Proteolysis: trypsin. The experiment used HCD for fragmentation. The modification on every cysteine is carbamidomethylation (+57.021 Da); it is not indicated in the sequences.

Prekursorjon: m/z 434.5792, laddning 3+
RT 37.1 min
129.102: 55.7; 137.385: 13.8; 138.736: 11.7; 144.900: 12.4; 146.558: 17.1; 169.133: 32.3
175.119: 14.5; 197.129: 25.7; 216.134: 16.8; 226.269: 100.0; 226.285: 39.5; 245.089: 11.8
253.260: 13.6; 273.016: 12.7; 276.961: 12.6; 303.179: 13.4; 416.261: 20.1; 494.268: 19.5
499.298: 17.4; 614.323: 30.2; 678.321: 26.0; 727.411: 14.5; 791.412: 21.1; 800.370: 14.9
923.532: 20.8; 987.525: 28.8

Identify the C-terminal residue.
The residue is arginine (R).

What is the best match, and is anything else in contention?
VSKPVLN[Deamidated]M[Oxidation]LQR - firm

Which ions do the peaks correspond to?
175.119 is y1 | 303.179 is y2 | 416.261 is y3 | 494.268 is y8²⁺ | 499.298 is y4-CH4SO | 614.323 is y5-CH4SO | 678.321 is y5 | 727.411 is y6-CH4SO | 791.412 is y6 | 923.532 is y8-CH4SO | 987.525 is y8

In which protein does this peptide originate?
60S ribosomal protein L7 (CHLRE_12g537800v5, A0A2K3D598, Chlamydomonas reinhardtii), residues 116 to 126.

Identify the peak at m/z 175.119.
The ion at m/z 175.119 is y1, corresponding to the last residue (R), charge 1+.

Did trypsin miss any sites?
It has none.